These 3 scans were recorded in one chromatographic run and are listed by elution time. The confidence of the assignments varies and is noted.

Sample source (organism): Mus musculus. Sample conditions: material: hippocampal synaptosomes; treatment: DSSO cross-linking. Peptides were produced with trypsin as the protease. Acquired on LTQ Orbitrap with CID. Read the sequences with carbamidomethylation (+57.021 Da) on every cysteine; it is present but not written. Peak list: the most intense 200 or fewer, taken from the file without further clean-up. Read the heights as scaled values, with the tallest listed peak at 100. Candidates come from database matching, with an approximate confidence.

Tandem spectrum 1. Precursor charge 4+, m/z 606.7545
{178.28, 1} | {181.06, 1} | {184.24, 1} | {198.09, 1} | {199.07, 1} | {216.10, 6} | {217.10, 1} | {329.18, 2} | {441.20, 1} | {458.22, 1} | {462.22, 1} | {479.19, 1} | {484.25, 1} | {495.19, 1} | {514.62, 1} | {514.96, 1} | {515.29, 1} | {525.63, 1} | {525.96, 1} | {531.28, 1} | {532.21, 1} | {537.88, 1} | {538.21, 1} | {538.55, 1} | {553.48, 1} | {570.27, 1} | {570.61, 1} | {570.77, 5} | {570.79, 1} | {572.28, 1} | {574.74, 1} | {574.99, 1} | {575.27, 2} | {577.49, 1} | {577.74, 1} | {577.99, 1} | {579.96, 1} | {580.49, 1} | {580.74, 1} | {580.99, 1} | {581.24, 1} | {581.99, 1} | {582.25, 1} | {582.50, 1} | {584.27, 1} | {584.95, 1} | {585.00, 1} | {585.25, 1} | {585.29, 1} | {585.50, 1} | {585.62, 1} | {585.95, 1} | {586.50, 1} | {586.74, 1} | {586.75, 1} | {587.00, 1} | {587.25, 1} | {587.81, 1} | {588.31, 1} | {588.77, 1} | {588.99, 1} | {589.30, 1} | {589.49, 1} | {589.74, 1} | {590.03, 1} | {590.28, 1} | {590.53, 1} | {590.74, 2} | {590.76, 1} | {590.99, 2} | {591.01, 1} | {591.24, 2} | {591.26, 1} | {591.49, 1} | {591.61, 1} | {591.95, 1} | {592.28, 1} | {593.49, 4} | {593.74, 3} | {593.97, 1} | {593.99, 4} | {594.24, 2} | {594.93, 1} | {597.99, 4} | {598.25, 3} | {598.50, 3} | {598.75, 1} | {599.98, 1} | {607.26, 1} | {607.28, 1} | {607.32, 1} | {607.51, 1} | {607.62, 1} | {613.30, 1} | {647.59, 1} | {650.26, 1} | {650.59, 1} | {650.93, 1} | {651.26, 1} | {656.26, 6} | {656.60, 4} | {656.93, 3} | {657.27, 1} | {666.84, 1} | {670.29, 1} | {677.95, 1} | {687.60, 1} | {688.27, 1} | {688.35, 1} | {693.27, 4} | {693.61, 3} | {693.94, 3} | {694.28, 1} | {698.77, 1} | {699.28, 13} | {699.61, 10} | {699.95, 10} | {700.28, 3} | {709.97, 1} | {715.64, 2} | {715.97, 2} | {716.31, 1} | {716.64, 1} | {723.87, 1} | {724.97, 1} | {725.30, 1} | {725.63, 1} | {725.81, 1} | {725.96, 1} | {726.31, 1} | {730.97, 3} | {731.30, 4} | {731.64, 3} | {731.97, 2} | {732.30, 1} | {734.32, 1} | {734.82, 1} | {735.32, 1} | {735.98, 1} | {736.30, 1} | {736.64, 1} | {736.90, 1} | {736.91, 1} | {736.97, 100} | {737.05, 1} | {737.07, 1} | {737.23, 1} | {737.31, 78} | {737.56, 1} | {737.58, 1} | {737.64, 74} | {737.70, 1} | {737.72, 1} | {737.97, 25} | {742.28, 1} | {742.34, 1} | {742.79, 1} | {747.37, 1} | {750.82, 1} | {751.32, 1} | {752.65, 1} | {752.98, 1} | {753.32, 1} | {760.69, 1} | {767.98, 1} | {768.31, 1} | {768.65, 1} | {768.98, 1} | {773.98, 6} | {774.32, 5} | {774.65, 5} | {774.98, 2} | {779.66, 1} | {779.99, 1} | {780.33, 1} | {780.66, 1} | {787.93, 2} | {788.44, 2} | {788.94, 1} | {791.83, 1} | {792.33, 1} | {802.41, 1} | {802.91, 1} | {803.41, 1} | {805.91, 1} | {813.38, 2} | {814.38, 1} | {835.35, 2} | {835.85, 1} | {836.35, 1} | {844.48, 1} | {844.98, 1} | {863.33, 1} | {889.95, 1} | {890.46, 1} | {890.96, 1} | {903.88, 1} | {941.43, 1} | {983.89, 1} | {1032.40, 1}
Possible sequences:
* SQLECHSDQNM(ox)HQAEEW(kyn)FK, probability 35%
* something else, probability 65%
Peaks accounted for:
m/z 198.09: b2-H2O
m/z 199.07: b2-NH3
m/z 216.10: b2
m/z 217.10: b2 iso1
m/z 329.18: b3
m/z 441.20: b4-NH3
m/z 458.22: b4
m/z 462.22: y7-H2O^2
m/z 479.19: b8^2
m/z 484.25: y3
m/z 495.19: b12^3
m/z 537.88: b13^3
m/z 538.21: b13^3 iso1
m/z 538.55: b13^3 iso2
m/z 585.00: y18^4
m/z 585.25: y18^4 iso1
m/z 585.50: y18^4 iso2
m/z 590.76: prec-CH4SO^4
m/z 591.01: prec-CH4SO^4 iso1
m/z 591.26: prec-CH4SO^4 iso2
m/z 613.30: y4
m/z 647.59: b16^3
m/z 656.26: y15^3
m/z 656.60: y15^3 iso1
m/z 656.93: y15^3 iso2
m/z 657.27: y15^3 iso3
m/z 670.29: y10^2
m/z 699.28: y16^3
m/z 699.61: y16^3 iso1
m/z 699.95: y16^3 iso2
m/z 700.28: y16^3 iso3
m/z 734.32: y11^2
m/z 734.82: y11^2 iso1
m/z 735.32: y11^2 iso2
m/z 736.97: y17^3
m/z 742.28: b12^2
m/z 742.34: y5
m/z 742.79: b12^2 iso1
m/z 779.66: y18^3
m/z 779.99: y18^3 iso1
m/z 780.33: y18^3 iso2
m/z 780.66: y18^3 iso3
m/z 791.83: y12^2
m/z 792.33: y12^2 iso1
m/z 813.38: y6
m/z 814.38: y6 iso1
m/z 835.35: y13^2
m/z 835.85: y13^2 iso1
m/z 836.35: y13^2 iso2
m/z 903.88: y14^2
m/z 941.43: y7
m/z 983.89: y15^2

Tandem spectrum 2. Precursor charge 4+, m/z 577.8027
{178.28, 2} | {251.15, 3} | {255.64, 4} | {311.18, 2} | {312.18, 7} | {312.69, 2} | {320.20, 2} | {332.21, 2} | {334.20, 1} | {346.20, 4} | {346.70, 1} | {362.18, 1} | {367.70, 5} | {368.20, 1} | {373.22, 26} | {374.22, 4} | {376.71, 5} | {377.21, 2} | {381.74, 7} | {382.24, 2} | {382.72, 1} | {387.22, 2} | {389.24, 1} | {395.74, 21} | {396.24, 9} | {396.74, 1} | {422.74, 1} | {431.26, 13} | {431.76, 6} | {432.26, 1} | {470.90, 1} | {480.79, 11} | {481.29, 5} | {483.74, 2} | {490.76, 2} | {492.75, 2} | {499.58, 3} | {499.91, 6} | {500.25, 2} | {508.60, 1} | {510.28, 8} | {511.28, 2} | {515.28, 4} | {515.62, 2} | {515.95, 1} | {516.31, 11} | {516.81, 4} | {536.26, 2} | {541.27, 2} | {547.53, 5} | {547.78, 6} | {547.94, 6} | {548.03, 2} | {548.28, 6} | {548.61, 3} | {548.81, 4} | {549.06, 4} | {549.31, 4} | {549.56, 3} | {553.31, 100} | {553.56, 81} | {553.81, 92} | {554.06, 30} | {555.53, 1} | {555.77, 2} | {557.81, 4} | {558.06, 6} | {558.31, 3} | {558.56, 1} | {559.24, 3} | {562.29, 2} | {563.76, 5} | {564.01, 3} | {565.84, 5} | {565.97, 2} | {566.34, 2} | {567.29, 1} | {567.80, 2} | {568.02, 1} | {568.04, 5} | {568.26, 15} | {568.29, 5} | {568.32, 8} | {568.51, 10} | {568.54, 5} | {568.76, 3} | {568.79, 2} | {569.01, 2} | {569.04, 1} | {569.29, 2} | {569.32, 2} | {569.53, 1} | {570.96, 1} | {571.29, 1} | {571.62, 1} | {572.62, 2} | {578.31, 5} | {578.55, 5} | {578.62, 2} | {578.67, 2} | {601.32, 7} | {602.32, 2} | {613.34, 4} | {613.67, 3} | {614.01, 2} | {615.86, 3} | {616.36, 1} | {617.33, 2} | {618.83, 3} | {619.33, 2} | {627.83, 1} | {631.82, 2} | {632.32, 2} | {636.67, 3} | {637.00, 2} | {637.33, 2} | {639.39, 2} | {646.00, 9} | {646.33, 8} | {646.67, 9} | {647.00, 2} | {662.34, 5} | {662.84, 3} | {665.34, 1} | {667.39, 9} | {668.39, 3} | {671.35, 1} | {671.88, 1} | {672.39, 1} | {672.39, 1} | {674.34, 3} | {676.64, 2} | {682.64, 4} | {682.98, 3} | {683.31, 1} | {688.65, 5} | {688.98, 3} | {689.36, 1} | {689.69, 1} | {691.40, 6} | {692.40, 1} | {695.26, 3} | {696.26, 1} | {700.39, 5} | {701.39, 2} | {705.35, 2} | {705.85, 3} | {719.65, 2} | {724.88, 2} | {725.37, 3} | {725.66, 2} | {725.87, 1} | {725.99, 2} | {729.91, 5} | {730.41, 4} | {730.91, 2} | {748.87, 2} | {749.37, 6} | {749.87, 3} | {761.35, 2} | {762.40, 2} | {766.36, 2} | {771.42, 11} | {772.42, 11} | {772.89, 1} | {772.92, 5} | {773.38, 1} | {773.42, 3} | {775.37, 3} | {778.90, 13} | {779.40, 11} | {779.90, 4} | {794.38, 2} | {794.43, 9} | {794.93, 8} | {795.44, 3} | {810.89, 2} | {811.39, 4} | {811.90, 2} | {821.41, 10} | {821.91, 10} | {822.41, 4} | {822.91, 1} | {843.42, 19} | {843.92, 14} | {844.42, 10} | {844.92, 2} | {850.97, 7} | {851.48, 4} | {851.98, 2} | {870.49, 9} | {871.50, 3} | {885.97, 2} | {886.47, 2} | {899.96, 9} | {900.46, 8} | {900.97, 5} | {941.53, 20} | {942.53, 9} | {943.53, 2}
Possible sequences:
* SRLPNVPLQRS(ph)LDEIHPTR, probability 80%
* something else, probability 20%
Peaks accounted for:
m/z 255.64: y4^2
m/z 312.18: y5^2
m/z 312.69: y5^2 iso1
m/z 334.20: b6^2
m/z 367.70: y6-H2O^2
m/z 368.20: y6-H2O^2 iso1
m/z 373.22: y3
m/z 374.22: y3 iso1
m/z 376.71: y6^2
m/z 377.21: y6^2 iso1
m/z 382.72: b7^2
m/z 481.29: int(RLPN)
m/z 490.76: y8^2
m/z 510.28: y4
m/z 511.28: y4 iso1
m/z 547.94: y13^3
m/z 548.28: y13^3 iso1
m/z 548.61: y13^3 iso2
m/z 553.31: prec-H3PO4^4
m/z 553.56: prec-H3PO4^4 iso1
m/z 553.81: prec-H3PO4^4 iso2
m/z 554.06: prec-H3PO4^4 iso3
m/z 568.32: b5
m/z 615.86: b11-H3PO4^2
m/z 616.36: b11-H3PO4^2 iso1
m/z 639.39: a6
m/z 646.00: b16^3
m/z 646.33: b16^3 iso1
m/z 646.67: b16^3 iso2
m/z 647.00: b16^3 iso3
m/z 667.39: b6
m/z 668.39: b6 iso1
m/z 672.39: b12-H3PO4^2
m/z 729.91: b13-H3PO4^2
m/z 730.41: b13-H3PO4^2 iso1
m/z 730.91: b13-H3PO4^2 iso2
m/z 772.42: y13-H3PO4^2
m/z 772.89: y12^2
m/z 772.92: y13-H3PO4^2 iso1
m/z 773.38: y12^2 iso1
m/z 773.42: y13-H3PO4^2 iso2
m/z 778.90: b13^2
m/z 779.40: b13^2 iso1
m/z 779.90: b13^2 iso2
m/z 794.43: b14-H3PO4^2
m/z 794.93: b14-H3PO4^2 iso1
m/z 795.44: b14-H3PO4^2 iso2
m/z 821.41: y13^2
m/z 821.91: y13^2 iso1
m/z 822.41: y13^2 iso2
m/z 822.91: y13^2 iso3
m/z 843.42: b14^2
m/z 843.92: b14^2 iso1
m/z 844.42: b14^2 iso2
m/z 844.92: b14^2 iso3
m/z 850.97: b15-H3PO4^2
m/z 851.48: b15-H3PO4^2 iso1
m/z 851.98: b15-H3PO4^2 iso2
m/z 899.96: b15^2
m/z 900.46: b15^2 iso1
m/z 900.97: b15^2 iso2

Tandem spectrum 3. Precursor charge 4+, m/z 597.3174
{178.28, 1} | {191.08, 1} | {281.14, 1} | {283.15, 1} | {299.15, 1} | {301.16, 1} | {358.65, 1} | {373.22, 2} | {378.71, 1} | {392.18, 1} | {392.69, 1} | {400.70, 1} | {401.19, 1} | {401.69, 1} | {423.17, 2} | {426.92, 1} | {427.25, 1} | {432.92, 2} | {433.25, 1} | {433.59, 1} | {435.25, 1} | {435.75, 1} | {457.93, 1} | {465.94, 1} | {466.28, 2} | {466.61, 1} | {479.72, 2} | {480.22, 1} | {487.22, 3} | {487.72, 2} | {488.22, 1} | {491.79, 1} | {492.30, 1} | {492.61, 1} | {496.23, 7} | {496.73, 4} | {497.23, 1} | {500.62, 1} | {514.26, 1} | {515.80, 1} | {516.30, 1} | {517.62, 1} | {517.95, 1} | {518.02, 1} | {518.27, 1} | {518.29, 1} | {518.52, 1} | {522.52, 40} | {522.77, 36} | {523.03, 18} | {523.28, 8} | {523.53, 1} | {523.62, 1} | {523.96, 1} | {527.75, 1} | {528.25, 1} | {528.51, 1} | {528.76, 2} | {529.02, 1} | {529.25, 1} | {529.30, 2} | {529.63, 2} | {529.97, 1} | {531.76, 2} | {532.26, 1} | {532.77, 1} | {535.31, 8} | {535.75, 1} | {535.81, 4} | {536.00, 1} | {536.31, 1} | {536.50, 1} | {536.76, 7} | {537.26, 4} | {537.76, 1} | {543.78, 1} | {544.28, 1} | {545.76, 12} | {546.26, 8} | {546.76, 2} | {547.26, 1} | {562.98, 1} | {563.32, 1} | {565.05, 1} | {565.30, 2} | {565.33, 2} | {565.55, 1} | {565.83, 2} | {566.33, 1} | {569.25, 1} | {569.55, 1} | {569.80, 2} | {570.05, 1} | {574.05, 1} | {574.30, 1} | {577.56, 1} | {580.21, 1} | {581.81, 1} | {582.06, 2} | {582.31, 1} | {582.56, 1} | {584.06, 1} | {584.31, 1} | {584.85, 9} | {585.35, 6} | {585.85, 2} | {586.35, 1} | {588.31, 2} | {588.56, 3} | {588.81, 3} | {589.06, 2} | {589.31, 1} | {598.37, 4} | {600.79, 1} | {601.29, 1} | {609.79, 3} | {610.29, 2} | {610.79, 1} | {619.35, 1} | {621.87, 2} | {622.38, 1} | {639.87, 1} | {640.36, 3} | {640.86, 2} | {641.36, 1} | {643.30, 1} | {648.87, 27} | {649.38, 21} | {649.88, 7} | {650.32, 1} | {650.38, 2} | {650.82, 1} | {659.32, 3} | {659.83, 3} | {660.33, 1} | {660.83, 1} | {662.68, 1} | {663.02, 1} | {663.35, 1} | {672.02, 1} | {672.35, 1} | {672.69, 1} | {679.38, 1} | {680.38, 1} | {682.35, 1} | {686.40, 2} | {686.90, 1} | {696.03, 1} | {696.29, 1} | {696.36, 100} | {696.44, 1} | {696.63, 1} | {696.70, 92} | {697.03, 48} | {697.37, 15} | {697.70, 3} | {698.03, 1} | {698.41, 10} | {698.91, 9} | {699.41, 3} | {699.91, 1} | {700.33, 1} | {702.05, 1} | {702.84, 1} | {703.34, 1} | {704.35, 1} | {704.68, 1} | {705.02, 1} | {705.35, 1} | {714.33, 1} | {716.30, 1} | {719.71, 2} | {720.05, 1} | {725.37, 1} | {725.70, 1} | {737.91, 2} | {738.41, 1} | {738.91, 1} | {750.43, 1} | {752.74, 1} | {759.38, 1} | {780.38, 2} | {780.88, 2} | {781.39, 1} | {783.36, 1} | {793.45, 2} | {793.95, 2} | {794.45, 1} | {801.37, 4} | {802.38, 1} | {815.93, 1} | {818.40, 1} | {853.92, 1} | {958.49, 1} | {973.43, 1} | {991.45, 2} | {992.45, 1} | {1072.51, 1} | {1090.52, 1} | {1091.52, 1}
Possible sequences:
* LREDEGTW(kyn)VQVSLLHFVPTR, probability 40%
* something else, probability 60%
Peaks accounted for:
m/z 373.22: y3
m/z 378.71: y6^2
m/z 392.18: b7-H2O^2
m/z 392.69: b7-H2O^2 iso1
m/z 401.19: b7^2
m/z 401.69: b7^2 iso1
m/z 432.92: y11^3
m/z 433.25: y11^3 iso1
m/z 433.59: y11^3 iso2
m/z 435.25: y7^2
m/z 435.75: y7^2 iso1
m/z 465.94: y12^3
m/z 466.28: y12^3 iso1
m/z 466.61: y12^3 iso2
m/z 487.22: b8-H2O^2
m/z 487.72: b8-H2O^2 iso1
m/z 488.22: b8-H2O^2 iso2
m/z 491.79: y8^2
m/z 492.30: y8^2 iso1
m/z 496.23: b8^2
m/z 496.73: b8^2 iso1
m/z 497.23: b8^2 iso2
m/z 514.26: b4
m/z 529.30: y13^3
m/z 529.63: y13^3 iso1
m/z 529.97: y13^3 iso2
m/z 535.31: y9^2
m/z 535.81: y9^2 iso1
m/z 536.31: y9^2 iso2
m/z 536.76: b9-H2O^2
m/z 537.26: b9-H2O^2 iso1
m/z 537.76: b9-H2O^2 iso2
m/z 545.76: b9^2
m/z 546.26: b9^2 iso1
m/z 546.76: b9^2 iso2
m/z 547.26: b9^2 iso3
m/z 562.98: y14^3
m/z 563.32: y14^3 iso1
m/z 584.85: y10^2
m/z 585.35: y10^2 iso1
m/z 585.85: y10^2 iso2
m/z 586.35: y10^2 iso3
m/z 600.79: b10-H2O^2
m/z 601.29: b10-H2O^2 iso1
m/z 609.79: b10^2
m/z 610.29: b10^2 iso1
m/z 610.79: b10^2 iso2
m/z 619.35: y5
m/z 639.87: y11-H2O^2
m/z 640.36: y11-NH3^2
m/z 640.86: y11-NH3^2 iso1
m/z 641.36: y11-NH3^2 iso2
m/z 643.30: b5
m/z 648.87: y11^2
m/z 649.38: y11^2 iso1
m/z 649.88: y11^2 iso2
m/z 650.32: b11-H2O^2
m/z 650.38: y11^2 iso3
m/z 650.82: b11-H2O^2 iso1
m/z 659.32: b11^2
m/z 659.83: b11^2 iso1
m/z 660.33: b11^2 iso2
m/z 660.83: b11^2 iso3
m/z 672.02: b17^3
m/z 698.41: y12^2
m/z 698.91: y12^2 iso1
m/z 699.41: y12^2 iso2
m/z 699.91: y12^2 iso3
m/z 700.33: b6
m/z 702.84: b12^2
m/z 703.34: b12^2 iso1
m/z 759.38: b13^2
m/z 783.36: b7-H2O
m/z 793.45: y13^2
m/z 793.95: y13^2 iso1
m/z 794.45: y13^2 iso2
m/z 801.37: b7
m/z 802.38: b7 iso1
m/z 815.93: b14^2
m/z 973.43: b8-H2O
m/z 991.45: b8
m/z 992.45: b8 iso1
m/z 1072.51: b9-H2O
m/z 1090.52: b9
m/z 1091.52: b9 iso1